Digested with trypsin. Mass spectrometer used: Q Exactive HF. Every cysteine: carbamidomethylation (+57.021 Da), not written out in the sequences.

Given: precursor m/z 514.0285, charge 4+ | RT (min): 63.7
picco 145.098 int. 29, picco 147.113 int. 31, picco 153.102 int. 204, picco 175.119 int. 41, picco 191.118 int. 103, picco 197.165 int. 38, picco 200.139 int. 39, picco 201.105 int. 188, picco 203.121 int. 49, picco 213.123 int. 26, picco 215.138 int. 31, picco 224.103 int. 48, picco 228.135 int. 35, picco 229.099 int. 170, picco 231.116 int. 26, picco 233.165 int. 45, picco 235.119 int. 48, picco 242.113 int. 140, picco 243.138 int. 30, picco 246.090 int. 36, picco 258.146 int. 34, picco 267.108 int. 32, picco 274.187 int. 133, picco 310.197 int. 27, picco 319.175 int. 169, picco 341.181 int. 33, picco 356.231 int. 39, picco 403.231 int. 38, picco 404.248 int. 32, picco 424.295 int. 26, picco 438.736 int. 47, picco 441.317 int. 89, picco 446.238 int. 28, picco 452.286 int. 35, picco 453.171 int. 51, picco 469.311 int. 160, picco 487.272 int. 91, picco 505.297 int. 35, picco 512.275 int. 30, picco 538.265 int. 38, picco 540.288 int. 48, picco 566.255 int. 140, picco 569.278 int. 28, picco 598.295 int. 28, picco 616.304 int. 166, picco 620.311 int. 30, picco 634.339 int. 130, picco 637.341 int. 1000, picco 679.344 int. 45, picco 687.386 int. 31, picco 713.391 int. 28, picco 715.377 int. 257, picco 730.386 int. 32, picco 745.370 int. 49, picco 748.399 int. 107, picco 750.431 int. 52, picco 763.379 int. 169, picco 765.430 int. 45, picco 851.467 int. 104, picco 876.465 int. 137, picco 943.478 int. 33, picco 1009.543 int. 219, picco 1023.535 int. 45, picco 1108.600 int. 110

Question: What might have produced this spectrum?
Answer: KINIFNQTAFLEETKEK
Probability: 99%

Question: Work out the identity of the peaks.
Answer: b11-17^2+ 637.34; y6 763.38; b4 469.31; y7 876.47; y5 634.34; a4 441.32; y6-18 745.37; y7^2+ 438.74; y8 1023.54; b3 356.23; b4-17 452.29; y4 505.30; y2-18 258.15; y3 404.25; y1 147.11; y8^2+ 512.28; b6-17 713.39
Likely interfering peptide: KNMIEVPMVGTTIPHEVR [z=4] - y1 175.12; y2 274.19; y3 403.23; b4 487.27; y4 540.29; b6 715.38; y7 851.47; b8 943.48; y9 1009.54